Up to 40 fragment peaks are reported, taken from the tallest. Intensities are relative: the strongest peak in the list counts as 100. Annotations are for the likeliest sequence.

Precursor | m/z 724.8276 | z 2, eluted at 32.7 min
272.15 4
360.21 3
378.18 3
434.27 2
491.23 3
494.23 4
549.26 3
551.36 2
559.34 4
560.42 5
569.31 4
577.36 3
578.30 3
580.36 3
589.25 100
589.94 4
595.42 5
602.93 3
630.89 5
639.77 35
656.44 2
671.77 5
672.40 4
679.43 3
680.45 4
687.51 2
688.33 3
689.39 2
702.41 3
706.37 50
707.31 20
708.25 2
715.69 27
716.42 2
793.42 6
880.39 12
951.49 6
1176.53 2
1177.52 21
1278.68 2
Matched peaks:
589.25,y11^2
639.77,y12^2
715.69,prec-H2O^2
1177.52,y11
880.39,y8
951.49,y9
793.42,y7
569.31,b6
272.15,b3
549.26,y5
360.21,y3-NH3
656.44,b7
434.27,y4
551.36,b6-H2O
1278.68,y12
First choice: GITPEASDEDGTTR, secure, 99%
Precursor error: -1.4 ppm; Bonds covered: 7 of 13; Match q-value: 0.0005; From protein: Uncharacterized protein YjjA (yjjA, O34394); Residues: 111-124; Measured neutral mass: 1447.641 Da; Termini: one end was not made by the enzyme; Order taken from the database: G1-I2, P4-E5, D8-E9, G11-R14

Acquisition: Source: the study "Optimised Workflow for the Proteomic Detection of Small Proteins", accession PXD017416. Origin (species): Bacillus subtilis subsp. subtilis str. 168. Recorded for this sample: strain: 168 trp+; material: cells; extract: trypsin digest; method: LTQ Orbitrap Elite, CID. The peptides come from proteins digested with trypsin. Tandem mass spectra were obtained by CID. Fragments were measured at unit resolution, so match them within 0.5 m/z.